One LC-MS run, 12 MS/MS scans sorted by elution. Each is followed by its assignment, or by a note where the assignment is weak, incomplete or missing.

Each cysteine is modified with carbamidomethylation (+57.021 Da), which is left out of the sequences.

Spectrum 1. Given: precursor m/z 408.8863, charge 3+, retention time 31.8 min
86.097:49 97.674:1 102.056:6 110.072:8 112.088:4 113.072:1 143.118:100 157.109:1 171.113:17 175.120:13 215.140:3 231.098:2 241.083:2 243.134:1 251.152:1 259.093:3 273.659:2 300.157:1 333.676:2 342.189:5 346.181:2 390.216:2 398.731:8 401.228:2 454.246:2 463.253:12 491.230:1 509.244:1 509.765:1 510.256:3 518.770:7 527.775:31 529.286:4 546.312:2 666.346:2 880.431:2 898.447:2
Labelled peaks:
y1 175.12
y4 546.31
y4^2+ 273.66
y5^2+ 342.19
y6^2+ 398.73
y7^2+ 463.25
y8^2+ 527.78
b2 171.11
b3 300.16
y1-H2O 157.11
y3-NH3 401.23
y4-NH3 529.29
y5-NH3 666.35
y5-NH3^2+ 333.68
y6-NH3^2+ 390.22
y7-H2O^2+ 454.25
y8-H2O^2+ 518.77
a2 143.12
internal LE-CO 215.14
internal EE-CO 231.10
internal EE-H2O 241.08
internal LE 243.13
internal LH 251.15
internal EE 259.09
imm. L/I 86.10
imm. E 102.06
imm. H 110.07
imm. R-NH3 112.09
Candidate peptides:
1) GLEELHQSRR (prob. 99%)

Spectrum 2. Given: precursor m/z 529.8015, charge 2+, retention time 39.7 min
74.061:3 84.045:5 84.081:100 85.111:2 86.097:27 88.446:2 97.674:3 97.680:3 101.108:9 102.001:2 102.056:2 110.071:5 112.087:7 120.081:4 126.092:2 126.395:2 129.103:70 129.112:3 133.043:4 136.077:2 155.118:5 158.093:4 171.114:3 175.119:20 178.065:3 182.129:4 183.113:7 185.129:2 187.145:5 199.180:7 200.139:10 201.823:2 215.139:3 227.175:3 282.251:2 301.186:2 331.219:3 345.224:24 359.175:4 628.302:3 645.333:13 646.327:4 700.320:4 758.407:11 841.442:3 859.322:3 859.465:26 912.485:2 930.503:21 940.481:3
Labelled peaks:
y1 175.12
y3 345.22
y6 645.33
y7 758.41
y8 859.47
y9 930.50
b2 200.14
b3 301.19
y1-NH3 158.09
y6-NH3 628.30
y8-H2O 841.44
y9-H2O 912.49
b2-H2O 182.13
b2-NH3 183.11
a1 101.11
internal GL 171.11
internal TL-CO 187.15
internal TL 215.14
imm. T 74.06
imm. K-NH3 84.08
imm. L/I 86.10
imm. R-NH3 112.09
imm. R 129.11
Candidate peptides:
1) KATLNADGLR (prob. 99%)

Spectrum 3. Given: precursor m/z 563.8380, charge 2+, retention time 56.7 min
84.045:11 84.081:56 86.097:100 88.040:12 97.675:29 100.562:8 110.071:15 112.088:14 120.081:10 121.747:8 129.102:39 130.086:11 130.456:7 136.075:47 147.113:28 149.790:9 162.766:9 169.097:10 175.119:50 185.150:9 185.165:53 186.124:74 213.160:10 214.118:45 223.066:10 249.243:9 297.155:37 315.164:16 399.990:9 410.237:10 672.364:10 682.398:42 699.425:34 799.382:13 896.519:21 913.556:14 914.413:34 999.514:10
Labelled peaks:
y1 175.12
y6 699.43
y8 913.56
b2 214.12
b3 315.16
y6-NH3 682.40
b3-H2O 297.16
b4-H2O 410.24
a2 186.12
imm. L/I 86.10
imm. R-NH3 112.09
Candidate peptides:
1) NVTIPIRASR (prob. 90%)

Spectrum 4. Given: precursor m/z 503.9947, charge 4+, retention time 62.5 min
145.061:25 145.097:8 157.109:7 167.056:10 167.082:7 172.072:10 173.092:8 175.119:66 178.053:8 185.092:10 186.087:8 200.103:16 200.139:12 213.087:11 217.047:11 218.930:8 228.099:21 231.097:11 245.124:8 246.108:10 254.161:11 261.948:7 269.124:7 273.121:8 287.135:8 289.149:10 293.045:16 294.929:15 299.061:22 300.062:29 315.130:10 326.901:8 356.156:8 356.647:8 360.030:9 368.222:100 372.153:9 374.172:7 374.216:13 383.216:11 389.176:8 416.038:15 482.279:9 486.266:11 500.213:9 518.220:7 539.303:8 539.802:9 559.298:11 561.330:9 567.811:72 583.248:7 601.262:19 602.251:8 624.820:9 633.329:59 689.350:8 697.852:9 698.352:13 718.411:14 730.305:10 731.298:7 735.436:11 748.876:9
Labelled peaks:
y1 175.12
y3 383.22
y6 735.44
y6^2+ 368.22
y8^2+ 482.28
y9^2+ 539.30
y10^2+ 567.81
y11^2+ 633.33
y12^2+ 697.85
b2 145.06
b3 246.11
b6 518.22
y1-H2O 157.11
y6-NH3 718.41
y10-NH3^2+ 559.30
y11-NH3^2+ 624.82
b3-H2O 228.10
b4-H2O 315.13
b5-H2O 372.15
b6-H2O 500.21
b7-H2O 601.26
b8-H2O 730.31
internal GN 172.07
internal DP-CO 185.09
internal GQ 186.09
internal DP 213.09
internal TE 231.10
internal GQT-H2O 269.12
internal SGQ 273.12
internal GQT 287.14
internal PVRAH 561.33
y9^2+ isotope 539.80
y12^2+ isotope 698.35
Candidate peptides:
1) SGTSGQTEMGNLDPVRAHR (prob. 99%)

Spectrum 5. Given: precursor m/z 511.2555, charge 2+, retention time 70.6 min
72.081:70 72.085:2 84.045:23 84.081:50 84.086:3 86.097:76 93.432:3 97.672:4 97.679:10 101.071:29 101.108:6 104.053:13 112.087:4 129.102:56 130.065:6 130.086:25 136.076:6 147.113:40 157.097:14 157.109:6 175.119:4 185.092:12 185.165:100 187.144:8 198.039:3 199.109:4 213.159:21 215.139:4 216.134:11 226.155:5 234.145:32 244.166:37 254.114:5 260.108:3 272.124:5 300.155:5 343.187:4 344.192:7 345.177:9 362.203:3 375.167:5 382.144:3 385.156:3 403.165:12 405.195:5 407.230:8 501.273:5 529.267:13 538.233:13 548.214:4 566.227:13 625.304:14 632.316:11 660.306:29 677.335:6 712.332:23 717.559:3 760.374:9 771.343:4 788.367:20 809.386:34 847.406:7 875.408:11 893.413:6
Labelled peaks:
y1 147.11
y2 234.15
y3 362.20
b2 343.19
b3 529.27
b4 660.31
b5 788.37
y1-H2O 129.10
y1-NH3 130.09
y2-H2O 216.13
y3-H2O 344.19
y3-NH3 345.18
b5-NH3 771.34
a3 501.27
a4 632.32
a5 760.37
imm. Q-NH3 84.05
imm. K-NH3 84.08
imm. Q 101.07
imm. K 101.11
imm. M 104.05
imm. R-NH3 112.09
Candidate peptides:
1) RWWMQSK (prob. 99%)
Probable second peptide in the scan: VLPSSMYPK (2+), giving b2 213.16, y2 244.17, y3 407.23, y5 625.30, y6 712.33, y7 809.39

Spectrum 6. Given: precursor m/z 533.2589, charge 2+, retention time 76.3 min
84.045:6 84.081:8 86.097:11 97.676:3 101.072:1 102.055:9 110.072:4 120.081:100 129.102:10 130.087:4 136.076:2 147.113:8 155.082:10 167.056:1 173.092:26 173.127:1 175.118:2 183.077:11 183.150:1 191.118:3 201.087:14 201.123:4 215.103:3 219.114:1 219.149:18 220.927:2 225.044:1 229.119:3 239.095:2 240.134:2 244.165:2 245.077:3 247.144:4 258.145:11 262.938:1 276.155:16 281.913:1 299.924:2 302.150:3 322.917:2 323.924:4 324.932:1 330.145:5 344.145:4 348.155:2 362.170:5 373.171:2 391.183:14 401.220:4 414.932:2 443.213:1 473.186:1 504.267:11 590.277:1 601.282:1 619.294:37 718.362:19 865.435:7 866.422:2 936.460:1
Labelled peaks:
y1 147.11
y2 276.16
y3 391.18
y4 504.27
y5 619.29
y6 718.36
y7 865.44
y8 936.46
b2 201.09
b3 348.16
y1-H2O 129.10
y1-NH3 130.09
y2-H2O 258.15
y3-H2O 373.17
y5-H2O 601.28
b2-H2O 183.08
b3-H2O 330.15
a1 102.06
a2 173.09
internal AF-CO 191.12
internal DI-CO 201.12
internal VD 215.10
internal AF 219.11
internal FV-CO 219.15
internal DI 229.12
internal DE 245.08
internal FV 247.14
internal DID 344.15
internal FVD 362.17
internal VDID 443.21
internal DIDE 473.19
imm. E-H2O 84.05
imm. K-NH3 84.08
imm. L/I 86.10
imm. F 120.08
Candidate peptides:
1) EAFVDIDEK (prob. 99%)

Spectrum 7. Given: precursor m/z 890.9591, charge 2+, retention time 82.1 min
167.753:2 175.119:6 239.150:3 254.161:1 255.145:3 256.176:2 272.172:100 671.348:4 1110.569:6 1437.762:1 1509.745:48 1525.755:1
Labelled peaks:
y1 175.12
y2 272.17
y6 671.35
b2 256.18
b9 1110.57
b13 1509.75
y2-H2O 254.16
y2-NH3 255.15
b2-NH3 239.15
Candidate peptides:
1) VRPSLQWQDGQVDPR (prob. 90%)

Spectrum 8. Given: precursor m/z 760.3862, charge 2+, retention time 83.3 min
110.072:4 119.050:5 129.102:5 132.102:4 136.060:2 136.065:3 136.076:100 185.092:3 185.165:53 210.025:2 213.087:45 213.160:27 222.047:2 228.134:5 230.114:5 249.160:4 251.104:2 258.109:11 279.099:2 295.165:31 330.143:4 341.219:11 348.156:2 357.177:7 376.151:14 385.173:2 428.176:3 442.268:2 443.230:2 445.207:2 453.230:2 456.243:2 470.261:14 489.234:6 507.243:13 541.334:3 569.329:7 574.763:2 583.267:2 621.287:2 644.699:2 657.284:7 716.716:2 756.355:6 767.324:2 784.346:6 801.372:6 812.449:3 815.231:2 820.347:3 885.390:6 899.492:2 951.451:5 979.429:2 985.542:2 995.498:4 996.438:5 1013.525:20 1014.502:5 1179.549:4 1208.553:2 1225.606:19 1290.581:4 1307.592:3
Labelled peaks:
y1 132.10
y2 295.17
y4 507.24
y5 621.29
y8 951.45
y10 1179.55
b2 213.16
b3 341.22
b4 470.26
b5 569.33
b7 812.45
b8 899.49
b9 1013.53
b11 1225.61
y4-H2O 489.23
y11-NH3 1290.58
b4-NH3 453.23
a2 185.17
a4 442.27
a5 541.33
internal PD-CO 185.09
internal PD 213.09
internal VQ 228.13
internal QE-CO 230.11
internal DY-CO 251.10
internal QE 258.11
internal DY 279.10
internal VQE 357.18
internal PDY 376.15
internal KDSN 445.21
internal VQEV 456.24
imm. Y 136.08
Candidate peptides:
1) LVQEVKDSNPDYI (prob. 99%)

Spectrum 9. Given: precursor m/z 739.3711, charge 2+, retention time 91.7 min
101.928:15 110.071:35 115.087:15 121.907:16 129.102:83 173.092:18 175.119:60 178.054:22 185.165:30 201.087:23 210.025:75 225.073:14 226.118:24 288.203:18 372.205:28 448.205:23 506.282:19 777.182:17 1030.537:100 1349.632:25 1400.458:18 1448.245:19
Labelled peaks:
y1 175.12
y2 288.20
y9 1030.54
y12 1349.63
b4 448.21
Candidate peptides:
1) KGMMPSQIGMELR (prob. 90%)

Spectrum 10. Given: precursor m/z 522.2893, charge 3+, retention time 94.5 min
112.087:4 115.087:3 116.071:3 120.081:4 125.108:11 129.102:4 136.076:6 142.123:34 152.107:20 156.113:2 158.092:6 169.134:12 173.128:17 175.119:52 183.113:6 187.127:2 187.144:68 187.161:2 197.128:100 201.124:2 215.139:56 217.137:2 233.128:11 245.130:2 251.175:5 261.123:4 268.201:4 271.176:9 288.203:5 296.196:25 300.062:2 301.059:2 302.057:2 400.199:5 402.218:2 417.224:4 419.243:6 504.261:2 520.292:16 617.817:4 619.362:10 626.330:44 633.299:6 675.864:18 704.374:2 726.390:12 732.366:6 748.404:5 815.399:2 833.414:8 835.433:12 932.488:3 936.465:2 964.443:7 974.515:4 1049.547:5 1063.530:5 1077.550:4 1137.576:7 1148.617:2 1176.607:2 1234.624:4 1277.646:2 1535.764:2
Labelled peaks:
y1 175.12
y2 288.20
y3 419.24
y4 520.29
y5 619.36
y6 748.40
y7 835.43
y10^2+ 626.33
y11^2+ 675.86
y12^2+ 726.39
b2 215.14
b11 1277.65
y1-NH3 158.09
y2-NH3 271.18
y3-NH3 402.22
y8-NH3 974.52
y9-NH3 1137.58
y10-NH3 1234.62
y10-NH3^2+ 617.82
b2-H2O 197.13
b3-H2O 296.20
a2 187.14
internal TV-CO 173.13
internal TV-H2O 183.11
internal TV 201.12
internal MI-CO 217.14
internal PY-CO 233.13
internal MI 245.13
internal PY 261.12
internal PYR 417.22
internal PYRSE 633.30
internal PYRSEV 732.37
imm. R-NH3 112.09
imm. Y 136.08
Candidate peptides:
1) LTVPYRSEVTMIR (prob. 99%)

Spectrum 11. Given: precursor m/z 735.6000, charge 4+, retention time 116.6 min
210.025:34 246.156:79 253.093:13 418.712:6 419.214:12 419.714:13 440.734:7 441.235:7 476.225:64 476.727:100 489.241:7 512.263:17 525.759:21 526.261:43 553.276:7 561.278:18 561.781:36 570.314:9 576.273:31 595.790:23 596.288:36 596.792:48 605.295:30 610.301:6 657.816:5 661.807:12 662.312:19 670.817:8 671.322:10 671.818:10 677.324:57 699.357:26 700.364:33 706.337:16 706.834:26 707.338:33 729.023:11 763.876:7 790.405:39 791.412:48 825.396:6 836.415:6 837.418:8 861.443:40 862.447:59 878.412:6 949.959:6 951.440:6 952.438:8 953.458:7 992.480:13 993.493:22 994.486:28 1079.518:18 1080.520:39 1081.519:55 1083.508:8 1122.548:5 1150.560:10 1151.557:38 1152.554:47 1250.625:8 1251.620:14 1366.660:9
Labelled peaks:
y2 246.16
y7 825.40
y10^2+ 610.30
y14^2+ 878.41
Candidate peptides:
1) VGNEEKWAQAAMEYIHEKNHVNDAR (prob. 60%)
Probable second peptide in the scan: RNWLEHDVASMALTSQDAR (3+), giving y4 489.24, b4 570.31, y5 576.27, y6 677.32, b5 699.36, y7 790.41, b6 836.42, y8 861.44, b7 951.44, y9 992.48, y10 1079.52

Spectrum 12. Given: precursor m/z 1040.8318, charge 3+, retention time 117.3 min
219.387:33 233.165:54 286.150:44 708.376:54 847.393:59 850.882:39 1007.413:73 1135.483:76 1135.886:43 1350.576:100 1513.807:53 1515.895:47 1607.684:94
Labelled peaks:
y8 847.39
y10 1135.48
y12 1350.58
y14 1607.68
b13 1513.81
a2 233.17
Candidate peptides:
1) LFQEKLGNQDIQVWASQQCGESDANVR (prob. 60%)

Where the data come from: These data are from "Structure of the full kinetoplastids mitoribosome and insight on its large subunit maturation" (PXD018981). Organisms in this study: Leishmania tarentolae and Trypanosoma cruzi cruzi. Cryo-EM study of mitoribosomes purified from the kinetoplastid parasites Leishmania tarentolae and Trypanosoma cruzi. Proteomics of the purified mitoribosome samples identifies their protein composition. The two species are analysed separately, without a treatment comparison. The sample was digested using trypsin. Instrument: Q Exactive (fragmentation by HCD).